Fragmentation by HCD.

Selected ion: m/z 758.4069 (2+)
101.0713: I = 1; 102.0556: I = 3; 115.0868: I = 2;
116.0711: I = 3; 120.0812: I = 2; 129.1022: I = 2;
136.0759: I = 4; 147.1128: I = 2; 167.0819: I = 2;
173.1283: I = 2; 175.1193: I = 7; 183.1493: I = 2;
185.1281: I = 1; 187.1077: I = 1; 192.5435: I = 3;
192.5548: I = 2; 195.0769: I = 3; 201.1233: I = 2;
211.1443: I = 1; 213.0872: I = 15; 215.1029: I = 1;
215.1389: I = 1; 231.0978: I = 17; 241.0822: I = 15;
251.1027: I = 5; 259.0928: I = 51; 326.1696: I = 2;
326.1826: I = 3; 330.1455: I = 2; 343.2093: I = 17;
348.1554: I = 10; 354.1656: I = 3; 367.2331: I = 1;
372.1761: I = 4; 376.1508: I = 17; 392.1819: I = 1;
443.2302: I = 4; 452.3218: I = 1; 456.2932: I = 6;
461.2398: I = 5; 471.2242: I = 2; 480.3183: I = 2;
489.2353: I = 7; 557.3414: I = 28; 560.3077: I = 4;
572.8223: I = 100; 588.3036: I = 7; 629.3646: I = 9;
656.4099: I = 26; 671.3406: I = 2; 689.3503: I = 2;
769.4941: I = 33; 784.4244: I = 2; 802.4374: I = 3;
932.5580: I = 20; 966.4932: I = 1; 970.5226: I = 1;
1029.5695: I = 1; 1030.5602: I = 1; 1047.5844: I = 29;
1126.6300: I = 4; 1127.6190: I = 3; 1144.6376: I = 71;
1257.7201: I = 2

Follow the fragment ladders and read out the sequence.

The neutral mass is 1514.799 Da for the 2+ precursor at m/z 758.4069.

y ions: C-terminus first, starting mass water plus a proton (19.018):
y1 175.1193: +156.1015 = R
y3 343.2093: +168.0900 = tentatively A + P, order unknown
y4 456.2932: +113.0839 = L/I
y5 557.3414: +101.0482 = T
y6 656.4099: +99.0685 = V
y7 769.4941: +113.0842 = L/I
y8 932.5580: +163.0639 = Y
y9 1047.5844: +115.0264 = a gap consistent with D
y10 1144.6376: +97.0532 = P
y11 1257.7201: +113.0825 = L/I
Remaining mass between the last y ion and MH+: 258.09 = a gap consistent with E + E

Series: b; read from: N-terminus; start: a proton (1.007):
b2 259.0928: +258.0855 = a gap consistent with E + E
b3 372.1761: +113.0833 = L/I

What the steps support is <258.0855>LP<115.0264>YLVTL<168.0900>R; they leave the rest open. Any L could be I.

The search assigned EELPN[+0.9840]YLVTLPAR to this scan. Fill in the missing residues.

The gap of 258.0855 is EE, calculated 258.085.
The gap of 115.0264 is N[+0.9840], calculated 115.027.
The gap of 168.0900 is PA, calculated 168.090.
The whole peptide comes to 1514.798 Da, against 1514.799 measured.

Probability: 0.99
What each peak is: 175.1193 y1; 343.2093 y3; 456.2932 y4; 557.3414 y5; 656.4099 y6; 769.4941 y7; 932.5580 y8; 1047.5844 y9; 1144.6376 y10; 572.8223 y10++; 1257.7201 y11; 629.3646 y11++; 259.0928 b2; 372.1761 b3; 326.1826 y3-NH3; 1029.5695 y9-H2O; 1030.5602 y9-NH3; 1126.6300 y10-H2O; 1127.6190 y10-NH3; 241.0822 b2-H2O; 354.1656 b3-H2O; 102.0556 a1; 231.0978 a2; 173.1283 internal-VT-CO; 183.1493 internal-LP-CO; 201.1233 internal-VT; 211.1443 internal-LP; 213.0872 internal-PN[+0.9840]; 215.1389 internal-TL; 326.1696 internal-LPN[+0.9840]; 376.1508 internal-PN[+0.9840]Y; 392.1819 internal-N[+0.9840]YL; 489.2353 internal-LPN[+0.9840]Y; 588.3036 internal-PN[+0.9840]YLV; 689.3503 internal-PN[+0.9840]YLVT; 136.0759 imm Y